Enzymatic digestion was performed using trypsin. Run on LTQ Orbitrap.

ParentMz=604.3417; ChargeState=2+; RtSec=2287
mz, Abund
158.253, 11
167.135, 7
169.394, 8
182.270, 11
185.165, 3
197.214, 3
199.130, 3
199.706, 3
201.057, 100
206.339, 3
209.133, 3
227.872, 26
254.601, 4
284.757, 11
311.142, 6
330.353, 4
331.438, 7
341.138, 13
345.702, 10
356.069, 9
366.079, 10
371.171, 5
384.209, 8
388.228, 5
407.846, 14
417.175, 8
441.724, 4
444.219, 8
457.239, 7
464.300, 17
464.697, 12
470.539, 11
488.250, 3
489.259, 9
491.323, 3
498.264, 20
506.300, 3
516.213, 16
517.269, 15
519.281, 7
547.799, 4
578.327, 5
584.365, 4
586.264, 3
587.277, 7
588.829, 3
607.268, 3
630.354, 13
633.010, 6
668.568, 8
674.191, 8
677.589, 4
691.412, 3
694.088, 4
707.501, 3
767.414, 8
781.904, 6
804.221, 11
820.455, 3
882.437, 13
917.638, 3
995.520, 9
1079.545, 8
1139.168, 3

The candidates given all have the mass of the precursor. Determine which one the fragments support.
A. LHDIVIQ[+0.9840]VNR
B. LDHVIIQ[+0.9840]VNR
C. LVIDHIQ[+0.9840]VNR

C = LVIDHIQ[+0.9840]VNR.

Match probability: 99%
Matched peaks:
498.264  y8^2+
517.269  y4
630.354  y5
882.437  y7
489.259  y8-H2O^2+
995.520  y8
767.414  y6
384.209  y6^2+
388.228  y3
578.327  b5
441.724  y7^2+
547.799  y9^2+
820.455  b7
691.412  b6
185.165  a2